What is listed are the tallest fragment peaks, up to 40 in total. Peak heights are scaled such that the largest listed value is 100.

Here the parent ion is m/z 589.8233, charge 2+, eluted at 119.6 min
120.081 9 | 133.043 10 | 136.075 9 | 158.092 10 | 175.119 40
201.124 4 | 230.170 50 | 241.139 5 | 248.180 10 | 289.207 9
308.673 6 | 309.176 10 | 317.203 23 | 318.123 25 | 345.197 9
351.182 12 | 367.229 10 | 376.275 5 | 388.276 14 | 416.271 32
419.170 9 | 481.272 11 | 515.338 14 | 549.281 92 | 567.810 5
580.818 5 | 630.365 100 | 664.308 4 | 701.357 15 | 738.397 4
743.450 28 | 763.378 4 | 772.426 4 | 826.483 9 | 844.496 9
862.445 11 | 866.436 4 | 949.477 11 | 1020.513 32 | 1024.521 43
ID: (+229.16)-SVVDLTC(+57.02)R 99%
Mods: a TMT 6/10/11-plex tag on the N-terminus and carbamidomethylation on C7
Chemical formula: C46[13C]4H88N13[15N]O16S
Calculated monoisotopic mass: 1177.6328 Da
Error: -0.6 ppm
Matched intensity: 69%
Backbone bonds with an ion: 7 of 7
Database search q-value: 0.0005
Observed mass: 1177.632 Da
Peptide ends: one end was not made by the enzyme
Interpreted peaks: C(cam) immonium 133.043 | y1-NH3 158.092 | y1 175.119 | tag ion 230.170 | a1 289.207 | b1 317.203 | y2-NH3 318.123 | a2 388.276 | b2 416.271 | y3-NH3 419.170 | b3 515.338 | y4 549.281 | precursor-H2O^2 580.818 | b4 630.365 | y5 664.308 | b5 743.450 | y6 763.378 | b6-H2O 826.483 | b6 844.496 | y7 862.445

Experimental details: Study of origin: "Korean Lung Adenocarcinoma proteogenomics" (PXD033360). The sample originates from Homo sapiens. Conditions of this sample: material: lung tissue; clinical group: never-smoker lung adenocarcinoma without EGFR or ALK alteration; extract: tryptic peptides, high-pH reversed-phase fraction, global proteome; fraction: 20. The proteins underwent trypsin digestion. The peptide ions were fragmented by HCD; the mass spectrometer was Q Exactive.